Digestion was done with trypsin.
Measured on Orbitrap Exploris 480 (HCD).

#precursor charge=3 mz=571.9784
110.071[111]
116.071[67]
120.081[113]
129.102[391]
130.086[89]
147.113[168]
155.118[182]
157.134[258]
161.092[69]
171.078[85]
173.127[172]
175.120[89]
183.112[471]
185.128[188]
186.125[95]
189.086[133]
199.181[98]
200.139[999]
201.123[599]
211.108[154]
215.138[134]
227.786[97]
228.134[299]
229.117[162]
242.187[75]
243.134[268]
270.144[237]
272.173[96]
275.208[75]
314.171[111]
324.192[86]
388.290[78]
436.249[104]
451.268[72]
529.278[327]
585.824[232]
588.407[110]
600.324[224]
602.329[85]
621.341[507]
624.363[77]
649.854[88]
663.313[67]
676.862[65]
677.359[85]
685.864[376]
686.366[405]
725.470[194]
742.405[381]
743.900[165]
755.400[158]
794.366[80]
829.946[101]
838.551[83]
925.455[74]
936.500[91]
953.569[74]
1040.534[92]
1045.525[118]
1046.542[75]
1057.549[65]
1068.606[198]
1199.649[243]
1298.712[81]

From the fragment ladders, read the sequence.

The 3+ precursor at m/z 571.9784 corresponds to a neutral mass of 1712.913 Da.

The y-ion series, read from the C-terminus, with a start of 19.018 (water plus a proton):
y1 147.113: +128.095 = K
y2 275.208: +128.095 = K
y3 388.290: +113.082 = L/I
y5 588.407: +200.117 = perhaps L/I + S, or T + V (order unknown)
y6 725.470: +137.063 = H
y7 838.551: +113.081 = L/I
y8 953.569: +115.018 = D
y9 1068.606: +115.037 = D
y10 1199.649: +131.043 = M
y11 1298.712: +99.063 = V
From: last y ion; to: whole peptide (MH+); difference: 415.21 = an open gap

Result: (415.21 Da)VMDDLH(200.117 Da)LKK, incomplete where a mass is shown. Each L may be isoleucine.

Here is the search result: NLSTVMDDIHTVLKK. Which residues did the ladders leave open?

415.21 = NLST (calculated 415.207)
200.117 = TV (calculated 200.116)
The whole peptide comes to 1712.913 Da, against 1712.913 measured.

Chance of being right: 99%
Annotation: [(110.07, "immonium H"), (129.10, "y1-H2O"), (130.09, "y1-NH3"), (147.11, "y1"), (200.14, "a2"), (211.11, "b2-NH3"), (228.13, "b2"), (275.21, "y2"), (388.29, "y3"), (451.27, "internal IHTV"), (588.41, "y5"), (600.32, "y10^2+"), (649.85, "y11^2+"), (725.47, "y6"), (743.90, "y13^2+"), (838.55, "y7"), (953.57, "y8"), (1068.61, "y9"), (1199.65, "y10"), (1298.71, "y11")]